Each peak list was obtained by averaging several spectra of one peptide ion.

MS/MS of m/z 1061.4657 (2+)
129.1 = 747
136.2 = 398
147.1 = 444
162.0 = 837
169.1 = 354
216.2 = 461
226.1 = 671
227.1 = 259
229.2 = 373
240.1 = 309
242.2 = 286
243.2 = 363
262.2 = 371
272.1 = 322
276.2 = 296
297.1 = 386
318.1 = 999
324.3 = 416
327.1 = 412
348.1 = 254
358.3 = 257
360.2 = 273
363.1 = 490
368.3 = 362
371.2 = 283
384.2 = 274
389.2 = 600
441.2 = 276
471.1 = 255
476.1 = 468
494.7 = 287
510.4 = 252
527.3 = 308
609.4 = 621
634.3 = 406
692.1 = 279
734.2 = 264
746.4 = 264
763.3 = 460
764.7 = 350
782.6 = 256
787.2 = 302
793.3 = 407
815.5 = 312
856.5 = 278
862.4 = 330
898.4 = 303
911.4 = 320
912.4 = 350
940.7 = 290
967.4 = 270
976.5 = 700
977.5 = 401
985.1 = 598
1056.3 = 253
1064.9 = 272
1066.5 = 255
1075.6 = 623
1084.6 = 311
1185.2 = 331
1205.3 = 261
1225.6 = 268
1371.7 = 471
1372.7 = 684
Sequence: SGMASDDSPAQVNVEGDVSEK (near certain)
Modified residues: none; Elemental formula: C84H136N24O38S; Explained intensity: 22%; Stretches of unproven order: S1-S8, P9-Q11, G16-V18, S19-E20
Peak assignments: {"129.1": "y1-H2O", "147.1": "y1", "276.2": "y2 or b3", "363.1": "y3", "634.3": "y6", "763.3": "y7", "862.4": "y8", "976.5": "y9", "977.5": "y9 isotope", "1075.6": "y10", "1371.7": "y13"}

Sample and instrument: Taxonomy: Zea mays. Fragmentation: HCD. Fragment masses are of low resolution, good to about 0.5 m/z.